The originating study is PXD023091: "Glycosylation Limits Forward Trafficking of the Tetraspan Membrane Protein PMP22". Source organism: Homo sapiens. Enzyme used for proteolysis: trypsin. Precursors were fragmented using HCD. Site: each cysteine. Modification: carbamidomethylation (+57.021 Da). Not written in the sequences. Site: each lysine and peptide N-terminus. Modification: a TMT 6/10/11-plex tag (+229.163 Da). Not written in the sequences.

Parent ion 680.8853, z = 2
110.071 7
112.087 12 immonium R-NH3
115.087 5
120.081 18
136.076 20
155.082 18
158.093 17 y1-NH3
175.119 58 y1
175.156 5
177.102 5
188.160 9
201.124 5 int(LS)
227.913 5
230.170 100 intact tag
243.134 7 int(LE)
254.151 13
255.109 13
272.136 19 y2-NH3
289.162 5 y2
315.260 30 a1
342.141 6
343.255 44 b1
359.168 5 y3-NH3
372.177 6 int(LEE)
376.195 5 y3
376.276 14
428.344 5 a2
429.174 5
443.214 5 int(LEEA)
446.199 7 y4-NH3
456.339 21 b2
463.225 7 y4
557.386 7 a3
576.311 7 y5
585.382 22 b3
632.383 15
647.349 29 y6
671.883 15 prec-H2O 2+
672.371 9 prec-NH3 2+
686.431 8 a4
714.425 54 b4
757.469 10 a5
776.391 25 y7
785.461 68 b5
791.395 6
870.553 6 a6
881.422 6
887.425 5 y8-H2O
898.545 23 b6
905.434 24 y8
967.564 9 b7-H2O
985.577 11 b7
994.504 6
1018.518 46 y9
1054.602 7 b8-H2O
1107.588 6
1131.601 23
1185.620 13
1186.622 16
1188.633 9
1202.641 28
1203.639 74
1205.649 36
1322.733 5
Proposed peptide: LLEEALSSNR (very high)
Modified residues: only the fixed ones
Chemical formula: C55[13C]4H102N15[15N]O20
Monoisotopic mass: 1359.7561 Da
Cleavages seen: 9 of 9
Source protein: ATP-dependent DNA helicase Q5 (RECQL5, O94762)
Organism: Homo sapiens
Measured neutral mass: 1359.756 Da
Order taken from the database: none